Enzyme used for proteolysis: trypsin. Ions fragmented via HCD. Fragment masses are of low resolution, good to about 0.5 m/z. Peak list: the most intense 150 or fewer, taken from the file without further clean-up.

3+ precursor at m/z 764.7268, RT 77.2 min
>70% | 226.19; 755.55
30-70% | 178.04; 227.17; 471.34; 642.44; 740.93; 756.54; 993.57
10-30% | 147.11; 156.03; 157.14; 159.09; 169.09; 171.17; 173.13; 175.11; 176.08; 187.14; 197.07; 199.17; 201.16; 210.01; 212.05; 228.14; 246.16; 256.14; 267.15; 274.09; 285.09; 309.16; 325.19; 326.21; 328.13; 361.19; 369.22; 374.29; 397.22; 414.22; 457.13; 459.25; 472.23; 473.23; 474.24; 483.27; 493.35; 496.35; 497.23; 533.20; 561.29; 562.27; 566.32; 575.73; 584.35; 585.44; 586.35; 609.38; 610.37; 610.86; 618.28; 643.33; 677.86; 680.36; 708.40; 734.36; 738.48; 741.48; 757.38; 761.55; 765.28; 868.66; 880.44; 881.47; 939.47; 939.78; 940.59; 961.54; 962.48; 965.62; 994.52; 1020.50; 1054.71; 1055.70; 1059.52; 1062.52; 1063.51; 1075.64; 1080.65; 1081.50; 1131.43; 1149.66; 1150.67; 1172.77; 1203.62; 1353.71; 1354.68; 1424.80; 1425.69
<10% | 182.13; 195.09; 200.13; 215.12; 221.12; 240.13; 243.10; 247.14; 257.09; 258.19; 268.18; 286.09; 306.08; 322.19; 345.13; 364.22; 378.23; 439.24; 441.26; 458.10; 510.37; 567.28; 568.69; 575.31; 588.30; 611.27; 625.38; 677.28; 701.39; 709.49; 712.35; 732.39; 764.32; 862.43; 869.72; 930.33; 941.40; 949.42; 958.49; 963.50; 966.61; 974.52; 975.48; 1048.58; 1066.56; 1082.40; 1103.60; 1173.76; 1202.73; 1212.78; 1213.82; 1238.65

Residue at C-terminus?
K = lysine.

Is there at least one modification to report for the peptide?
Negative.

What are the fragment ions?
147.11: y1, 246.16: y2, 374.29: y3, 471.34: y4, 472.23: y4 13C, 561.29: b4, 584.35: b10^2, 585.44: y5, 642.44: y6, 643.33: y6 13C, 708.40: b5, 709.49: b5 13C, 738.48: y7-17, 755.55: y7, 756.54: y7 13C, 862.43: b7-18, 868.66: y8, 869.72: y8 13C, 880.44: b7, 881.47: b7 13C, 993.57: b8, 994.52: b8 13C, 1054.71: y10, 1055.70: y10 13C, 1062.52: b9-18, 1063.51: b9-18 13C, 1212.78: y12, 1238.65: b11, 1353.71: b12, 1354.68: b12 13C

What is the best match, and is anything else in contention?
FFEHFGDLSSADAILGNPKVK
Estimated confidence: secure

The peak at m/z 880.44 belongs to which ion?
The peak at m/z 880.44 is assigned to b7, which represents the first 7 residues (FFEHFGD), charge 1+.

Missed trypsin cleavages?
Uncut after K19; total 1.

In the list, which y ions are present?
y1, y2, y3, y4, y5, y6, y7, y8, y10 and y12.

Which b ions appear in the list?
b4, b5, b7, b8, b10, b11 and b12.